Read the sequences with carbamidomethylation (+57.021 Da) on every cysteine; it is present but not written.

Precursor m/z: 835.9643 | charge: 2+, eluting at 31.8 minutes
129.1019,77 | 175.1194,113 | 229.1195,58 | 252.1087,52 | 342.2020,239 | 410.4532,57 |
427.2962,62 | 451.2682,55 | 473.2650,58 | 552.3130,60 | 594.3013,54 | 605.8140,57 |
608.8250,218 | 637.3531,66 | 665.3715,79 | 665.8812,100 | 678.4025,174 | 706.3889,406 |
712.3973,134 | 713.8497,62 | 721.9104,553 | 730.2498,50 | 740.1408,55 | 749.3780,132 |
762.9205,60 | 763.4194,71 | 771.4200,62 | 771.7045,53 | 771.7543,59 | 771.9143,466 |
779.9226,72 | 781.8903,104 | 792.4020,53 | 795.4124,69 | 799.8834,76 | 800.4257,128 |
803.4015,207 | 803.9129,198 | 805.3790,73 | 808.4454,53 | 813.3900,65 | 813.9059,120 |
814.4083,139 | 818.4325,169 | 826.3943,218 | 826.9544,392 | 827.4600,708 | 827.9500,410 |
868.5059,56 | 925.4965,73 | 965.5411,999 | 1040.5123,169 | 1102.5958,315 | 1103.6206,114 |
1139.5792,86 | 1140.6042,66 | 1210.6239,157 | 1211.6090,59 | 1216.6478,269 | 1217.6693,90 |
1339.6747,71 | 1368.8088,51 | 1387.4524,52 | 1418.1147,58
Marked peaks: y7 868.5059, y8 965.5411, y9 1102.5958, y10 1216.6478, y10^2 608.8250, y11^2 665.3715, y12^2 721.9104, b2 229.1195, b3 342.2020, b6 706.3889, b12^2 712.3973, b13^2 762.9205, y1-H2O 129.1019, b5-NH3 552.3130, p-H2O^2 826.9544, p-NH3^2 827.4600, int NH 252.1087, b13^2+i 763.4194
Sequences that fit:
  LDLINHPTSYIRTK	99%
Chemical formula: C75H123N21O22; Error: -0.7 ppm; Bonds covered: 8 of 13; Neutral mass: 1669.914 Da; Order not shown by the fragments: L1-D2, T8-R12

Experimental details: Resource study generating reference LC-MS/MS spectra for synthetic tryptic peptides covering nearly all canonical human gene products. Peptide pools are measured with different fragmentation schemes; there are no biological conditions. Experimental condition: run type: standard. The method of fragmentation was HCD. These are synthetic peptides, not a digest.